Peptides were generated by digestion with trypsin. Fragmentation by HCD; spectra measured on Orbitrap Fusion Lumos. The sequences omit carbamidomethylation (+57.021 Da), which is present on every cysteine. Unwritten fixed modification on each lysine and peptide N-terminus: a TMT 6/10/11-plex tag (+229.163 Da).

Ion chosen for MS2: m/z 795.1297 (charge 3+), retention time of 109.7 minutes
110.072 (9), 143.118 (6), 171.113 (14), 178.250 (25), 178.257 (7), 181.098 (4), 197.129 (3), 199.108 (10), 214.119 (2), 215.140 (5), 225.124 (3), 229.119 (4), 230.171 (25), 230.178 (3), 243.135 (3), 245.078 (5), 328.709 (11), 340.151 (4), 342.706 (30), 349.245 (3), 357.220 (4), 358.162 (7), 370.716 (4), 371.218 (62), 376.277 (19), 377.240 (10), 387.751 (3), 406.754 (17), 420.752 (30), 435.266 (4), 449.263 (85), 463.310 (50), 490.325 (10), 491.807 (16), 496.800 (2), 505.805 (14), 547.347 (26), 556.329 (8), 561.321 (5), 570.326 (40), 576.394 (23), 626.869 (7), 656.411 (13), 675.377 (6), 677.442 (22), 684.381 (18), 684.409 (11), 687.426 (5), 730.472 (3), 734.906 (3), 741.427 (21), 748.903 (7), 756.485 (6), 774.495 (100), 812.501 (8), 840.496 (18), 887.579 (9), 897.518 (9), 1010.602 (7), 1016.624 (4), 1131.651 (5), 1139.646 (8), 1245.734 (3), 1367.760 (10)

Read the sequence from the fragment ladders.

The precursor is at m/z 795.1297, its charge is 3+, and its neutral mass is 2382.367 Da.

y ladder (C-terminus first), start = water + proton (19.018):
y1 376.277: +357.259 = K(+229.16)
y2 463.310: +87.033 = S
y3 576.394: +113.084 = L/I
y4 677.442: +101.048 = T
y5 774.495: +97.053 = P
y6 887.579: +113.084 = L/I
y7 1016.624: +129.045 = E
y8 1131.651: +115.027 = D
MH+ minus the last y ion: 1251.72 = a gap that this step does not resolve

b ladder (N-terminus first), start = proton (1.007):
b1 377.240: +376.233 = F with the terminal +229.16
b2 490.325: +113.085 = L/I
b3 547.347: +57.022 = G
b4 684.409: +137.062 = H
b5 741.427: +57.018 = G
b6 840.496: +99.069 = V
b7 897.518: +57.022 = G
b8 1010.602: +113.084 = L/I
b9 1139.646: +129.044 = E
b11 1367.760: +228.114 = a gap consistent with D + L/I, or E + V

Between the cleavages of b 1139.646 and y 1131.651, by the precursor mass: 113.08 = L/I

Match = FIGHGVGLELDELPTISK, mass (calc.) = 2382.356 Da. Note that the steps do not separate L from I.

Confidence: very high, 99%
Identified fragments:
110.072,immonium H
143.118,internal IG-CO
171.113,internal IG
181.098,internal PT-H2O
197.129,internal TI-H2O
199.108,internal PT
214.119,internal GVG
215.140,internal TI
225.124,internal LE-H2O
229.119,internal LD
230.171,cleaved tag
243.135,internal LE
245.078,internal DE
340.151,internal ELD-H2O
342.706,b4++
349.245,a1
358.162,internal ELD
371.218,b5++
376.277,y1
377.240,b1
387.751,y5++
420.752,b6++
449.263,b7++
463.310,y2
490.325,b2
496.800,b8-H2O++
505.805,b8++
547.347,b3
561.321,b9-H2O++
570.326,b9++
576.394,y3
626.869,b10++
656.411,a4
675.377,b11-H2O++
677.442,y4
684.381,b11++
684.409,b4
741.427,b5
748.903,b12++
756.485,y5-H2O
774.495,y5
812.501,a6
840.496,b6
887.579,y6
897.518,b7
1010.602,b8
1016.624,y7
1131.651,y8
1139.646,b9
1367.760,b11